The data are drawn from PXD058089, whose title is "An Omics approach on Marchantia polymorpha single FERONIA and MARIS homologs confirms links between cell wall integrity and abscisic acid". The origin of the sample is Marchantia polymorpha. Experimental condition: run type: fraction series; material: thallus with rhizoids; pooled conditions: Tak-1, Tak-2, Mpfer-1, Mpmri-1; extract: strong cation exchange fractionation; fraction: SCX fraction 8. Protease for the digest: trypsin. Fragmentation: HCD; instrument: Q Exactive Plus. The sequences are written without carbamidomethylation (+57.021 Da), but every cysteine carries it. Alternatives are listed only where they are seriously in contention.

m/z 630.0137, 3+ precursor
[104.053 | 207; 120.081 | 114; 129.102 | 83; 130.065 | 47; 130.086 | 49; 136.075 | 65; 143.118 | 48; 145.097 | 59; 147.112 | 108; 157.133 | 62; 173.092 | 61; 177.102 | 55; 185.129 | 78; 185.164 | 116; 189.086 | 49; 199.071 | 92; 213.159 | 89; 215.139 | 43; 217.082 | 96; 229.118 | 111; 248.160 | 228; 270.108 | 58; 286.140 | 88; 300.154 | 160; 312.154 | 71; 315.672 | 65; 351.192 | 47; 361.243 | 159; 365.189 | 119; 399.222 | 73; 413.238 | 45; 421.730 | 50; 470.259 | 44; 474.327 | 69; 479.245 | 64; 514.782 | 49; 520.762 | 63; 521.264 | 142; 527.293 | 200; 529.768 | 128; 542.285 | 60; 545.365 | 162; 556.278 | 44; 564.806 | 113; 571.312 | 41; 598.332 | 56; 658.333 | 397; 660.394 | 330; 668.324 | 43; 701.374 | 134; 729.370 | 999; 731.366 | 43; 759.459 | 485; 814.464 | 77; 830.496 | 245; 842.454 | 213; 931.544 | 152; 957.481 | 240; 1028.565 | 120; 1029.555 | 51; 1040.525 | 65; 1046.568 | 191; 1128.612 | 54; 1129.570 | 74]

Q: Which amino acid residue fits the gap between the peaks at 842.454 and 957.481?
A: The spacing comes out at 115.027. That corresponds to aspartate (D), residue mass 115.027.

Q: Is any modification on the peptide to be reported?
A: Negative.

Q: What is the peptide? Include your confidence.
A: IRDAAMALDTAVDALITK (prob. 0.99)

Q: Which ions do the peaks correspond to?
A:
- 104.053: immonium M
- 129.102: y1-H2O
- 130.086: y1-NH3
- 145.097: internal TA-CO
- 147.112: y1
- 157.133: internal AL-CO
- 173.092: internal TA
- 185.129: internal AL
- 189.086: internal DT-CO
- 199.071: internal DT-H2O
- 215.139: internal IT
- 217.082: internal DT
- 229.118: internal LD
- 248.160: y2
- 286.140: internal AVD
- 300.154: internal ALD
- 361.243: y3
- 365.189: b7^2+
- 399.222: internal VDAL
- 413.238: internal DALI
- 421.730: b8^2+
- 474.327: y4
- 479.245: b9^2+
- 514.782: y10-H2O^2+
- 520.762: b10-H2O^2+
- 527.293: b5
- 529.768: b10^2+
- 545.365: y5
- 556.278: b11-H2O^2+
- 658.333: b6
- 660.394: y6
- 701.374: a7
- 729.370: b7
- 759.459: y7
- 814.464: a8
- 830.496: y8
- 842.454: b8
- 931.544: y9
- 957.481: b9
- 1028.565: y10-H2O
- 1040.525: b10-H2O
- 1046.568: y10
- 1129.570: b11

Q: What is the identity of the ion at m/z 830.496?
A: The ion at m/z 830.496 is y8, corresponding to the last 8 residues (AVDALITK), charge 1+.